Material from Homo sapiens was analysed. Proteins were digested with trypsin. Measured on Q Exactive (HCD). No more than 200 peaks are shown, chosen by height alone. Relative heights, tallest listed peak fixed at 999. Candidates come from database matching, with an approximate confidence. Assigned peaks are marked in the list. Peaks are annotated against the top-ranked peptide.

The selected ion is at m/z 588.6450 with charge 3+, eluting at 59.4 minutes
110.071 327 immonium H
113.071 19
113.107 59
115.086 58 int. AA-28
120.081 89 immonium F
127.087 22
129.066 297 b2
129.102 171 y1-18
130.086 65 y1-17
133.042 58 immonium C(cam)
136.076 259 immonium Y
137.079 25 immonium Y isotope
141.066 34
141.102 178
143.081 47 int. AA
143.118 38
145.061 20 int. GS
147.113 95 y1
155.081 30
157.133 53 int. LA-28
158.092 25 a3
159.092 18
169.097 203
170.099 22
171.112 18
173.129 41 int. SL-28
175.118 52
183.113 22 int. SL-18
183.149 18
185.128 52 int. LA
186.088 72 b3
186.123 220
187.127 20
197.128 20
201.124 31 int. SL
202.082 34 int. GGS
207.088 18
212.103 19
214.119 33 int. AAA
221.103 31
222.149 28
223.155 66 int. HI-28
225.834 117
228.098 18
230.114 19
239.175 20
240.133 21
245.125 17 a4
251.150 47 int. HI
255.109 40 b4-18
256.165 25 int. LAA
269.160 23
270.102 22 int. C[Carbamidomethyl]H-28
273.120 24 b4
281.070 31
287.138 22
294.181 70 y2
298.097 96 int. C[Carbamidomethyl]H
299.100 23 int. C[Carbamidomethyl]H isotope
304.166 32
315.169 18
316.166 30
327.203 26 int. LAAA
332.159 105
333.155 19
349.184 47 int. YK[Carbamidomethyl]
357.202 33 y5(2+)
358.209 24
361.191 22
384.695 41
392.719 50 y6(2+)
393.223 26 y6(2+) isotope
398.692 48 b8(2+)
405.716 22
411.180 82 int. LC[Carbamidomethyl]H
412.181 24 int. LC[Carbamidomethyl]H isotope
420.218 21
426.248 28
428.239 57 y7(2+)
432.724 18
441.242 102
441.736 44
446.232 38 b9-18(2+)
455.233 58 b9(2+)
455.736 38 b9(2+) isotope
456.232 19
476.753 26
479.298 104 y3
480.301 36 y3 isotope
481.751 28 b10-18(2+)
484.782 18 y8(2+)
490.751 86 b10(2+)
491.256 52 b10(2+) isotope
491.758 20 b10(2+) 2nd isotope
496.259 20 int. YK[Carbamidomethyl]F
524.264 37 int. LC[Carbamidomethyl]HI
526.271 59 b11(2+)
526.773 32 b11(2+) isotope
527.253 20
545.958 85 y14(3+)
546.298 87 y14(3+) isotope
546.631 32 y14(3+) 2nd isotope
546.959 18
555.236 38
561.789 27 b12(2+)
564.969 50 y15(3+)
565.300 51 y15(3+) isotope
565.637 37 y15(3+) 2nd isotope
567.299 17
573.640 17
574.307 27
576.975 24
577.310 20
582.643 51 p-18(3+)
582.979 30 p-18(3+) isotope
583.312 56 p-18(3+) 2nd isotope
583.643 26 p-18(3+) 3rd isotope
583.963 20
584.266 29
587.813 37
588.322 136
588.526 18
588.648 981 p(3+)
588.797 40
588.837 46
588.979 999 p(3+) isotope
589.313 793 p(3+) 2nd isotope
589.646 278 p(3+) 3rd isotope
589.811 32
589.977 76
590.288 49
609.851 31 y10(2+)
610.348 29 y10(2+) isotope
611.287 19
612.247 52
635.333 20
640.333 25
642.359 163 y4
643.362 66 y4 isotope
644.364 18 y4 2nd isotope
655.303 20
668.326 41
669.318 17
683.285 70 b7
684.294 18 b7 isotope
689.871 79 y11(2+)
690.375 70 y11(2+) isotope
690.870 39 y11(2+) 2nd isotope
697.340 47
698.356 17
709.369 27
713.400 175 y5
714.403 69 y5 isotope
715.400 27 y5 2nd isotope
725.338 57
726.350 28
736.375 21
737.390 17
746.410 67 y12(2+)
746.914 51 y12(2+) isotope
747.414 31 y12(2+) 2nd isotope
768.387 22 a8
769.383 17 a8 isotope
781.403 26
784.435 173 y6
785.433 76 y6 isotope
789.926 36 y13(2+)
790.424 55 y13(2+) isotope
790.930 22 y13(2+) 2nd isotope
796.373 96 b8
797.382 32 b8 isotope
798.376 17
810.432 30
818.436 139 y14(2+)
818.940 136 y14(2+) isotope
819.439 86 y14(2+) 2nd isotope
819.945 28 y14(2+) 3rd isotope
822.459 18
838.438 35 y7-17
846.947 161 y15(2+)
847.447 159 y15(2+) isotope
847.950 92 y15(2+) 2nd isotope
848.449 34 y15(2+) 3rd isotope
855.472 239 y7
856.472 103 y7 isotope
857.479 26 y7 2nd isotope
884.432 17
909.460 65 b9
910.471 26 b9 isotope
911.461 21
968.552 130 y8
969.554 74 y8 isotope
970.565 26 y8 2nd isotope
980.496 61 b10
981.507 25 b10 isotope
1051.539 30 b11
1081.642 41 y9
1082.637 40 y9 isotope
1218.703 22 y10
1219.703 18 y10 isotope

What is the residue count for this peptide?
It contains 16 residues.

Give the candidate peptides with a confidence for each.
#1 AGGSLC[Carbamidomethyl]HILAAAYK[Carbamidomethyl]FK	fairly confident, 90%